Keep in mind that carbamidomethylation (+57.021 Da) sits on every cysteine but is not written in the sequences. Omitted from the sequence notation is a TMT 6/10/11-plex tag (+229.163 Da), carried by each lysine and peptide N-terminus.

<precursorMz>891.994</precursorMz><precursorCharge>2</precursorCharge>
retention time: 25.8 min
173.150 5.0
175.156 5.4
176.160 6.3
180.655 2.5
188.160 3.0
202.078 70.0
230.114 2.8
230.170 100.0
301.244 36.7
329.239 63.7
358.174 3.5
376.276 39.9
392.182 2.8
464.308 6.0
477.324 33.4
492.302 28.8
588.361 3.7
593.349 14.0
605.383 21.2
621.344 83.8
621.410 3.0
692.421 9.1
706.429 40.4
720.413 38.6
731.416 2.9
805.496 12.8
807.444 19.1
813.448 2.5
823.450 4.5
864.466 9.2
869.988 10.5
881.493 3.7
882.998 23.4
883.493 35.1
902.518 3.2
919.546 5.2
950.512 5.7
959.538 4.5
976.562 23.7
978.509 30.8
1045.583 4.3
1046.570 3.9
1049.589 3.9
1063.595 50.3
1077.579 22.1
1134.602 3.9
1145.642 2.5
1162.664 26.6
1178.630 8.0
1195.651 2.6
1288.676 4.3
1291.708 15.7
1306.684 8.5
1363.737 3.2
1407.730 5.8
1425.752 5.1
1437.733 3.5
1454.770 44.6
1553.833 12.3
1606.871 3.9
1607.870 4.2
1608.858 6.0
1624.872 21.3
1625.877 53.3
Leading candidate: VYEVSGNVTQTK
Confidence in the match: high
Modified residues: only the fixed ones
Molecular formula: C73[13C]8H133N17[15N]2O25
Calculated monoisotopic mass: 1781.9929 Da
Share of listed intensity explained: 79%
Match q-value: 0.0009
Neutral mass: 1781.973 Da
Order not shown by the fragments: none
Identified fragments: 376.276: y1, 477.324: y2, 605.383: y3, 706.429: y4, 805.496: y5, 919.546: y6, 976.562: y7, 1063.595: y8, 1162.664: y9, 1291.708: y10, 1454.770: y11, 329.239: b1, 492.302: b2, 621.344: b3, 720.413: b4, 807.444: b5, 864.466: b6, 978.509: b7, 1077.579: b8, 1178.630: b9, 1306.684: b10, 1407.730: b11, 588.361: y3-17, 902.518: y6-17, 959.538: y7-17, 1045.583: y8-18, 1046.570: y8-17, 1145.642: y9-17, 1437.733: y11-17, 1288.676: b10-18, 301.244: a1, 464.308: a2, 593.349: a3, 692.421: a4, 950.512: a7, 1049.589: a8, 882.998: precursor-18^2, 883.493: precursor-17^2, 230.114: TQ internal, 358.174: VSGN internal, 392.182: YEV internal, 230.170: tag ion

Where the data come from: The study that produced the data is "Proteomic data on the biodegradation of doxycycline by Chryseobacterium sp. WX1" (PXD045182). Sampled organism(s): Chryseobacterium sp. P567. Sample conditions: strain: WX1; material: cells; time: 24 h; medium: doxycycline degradation medium. Proteins were digested with trypsin. Recorded with HCD fragmentation (instrument: Orbitrap Exploris 480).